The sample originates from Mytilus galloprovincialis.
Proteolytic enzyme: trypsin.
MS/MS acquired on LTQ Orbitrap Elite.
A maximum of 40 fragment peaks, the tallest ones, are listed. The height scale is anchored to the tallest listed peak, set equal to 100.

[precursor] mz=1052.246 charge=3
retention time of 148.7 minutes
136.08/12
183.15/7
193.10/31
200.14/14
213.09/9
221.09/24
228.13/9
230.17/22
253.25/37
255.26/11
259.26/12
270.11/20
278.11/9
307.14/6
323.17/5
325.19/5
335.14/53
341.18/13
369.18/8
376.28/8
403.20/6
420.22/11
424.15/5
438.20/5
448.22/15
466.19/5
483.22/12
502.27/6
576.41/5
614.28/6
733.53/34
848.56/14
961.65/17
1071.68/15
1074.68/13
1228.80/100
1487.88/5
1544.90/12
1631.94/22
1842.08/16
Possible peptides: {"GYNIVLGNPDGVNPLSGGSDPGILDK(tmt)K(tmt)": "90%"}
Modified residues: a TMT 6/10/11-plex tag on K26 and a TMT 6/10/11-plex tag on K27
Molecular formula: C134[13C]8H230N34[15N]2O44
Calculated monoisotopic mass: 3153.7076 Da
Intensity explained: 76%
Cleavages seen: 12 of 26
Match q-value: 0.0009
Protein: MACPF domain-containing protein (MGAL_10B031320, A0A8B6CM93)
Location: 26-52
Protein's organism: Mytilus galloprovincialis
Residues whose order the peaks leave open: G1-Y2, V5-N13, P14-L15, G18-D20, P21-I23
Fragment assignments: 136.08 Imm-Y; 193.10 a2; 200.14 int NI-CO; 213.09 int PD; 221.09 b2; 228.13 int NI; 230.17 tag ion; 270.11 int PDG; 278.11 int YN; 307.14 a3; 325.19 int NPL; 335.14 b3; 369.18 int PDGV; 376.28 y1; 420.22 a4; 448.22 b4; 483.22 int PDGVN; 733.53 y2; 848.56 y3; 961.65 y4; 1228.80 y7; 1487.88 y10; 1544.90 y11; 1631.94 y12; 1842.08 y14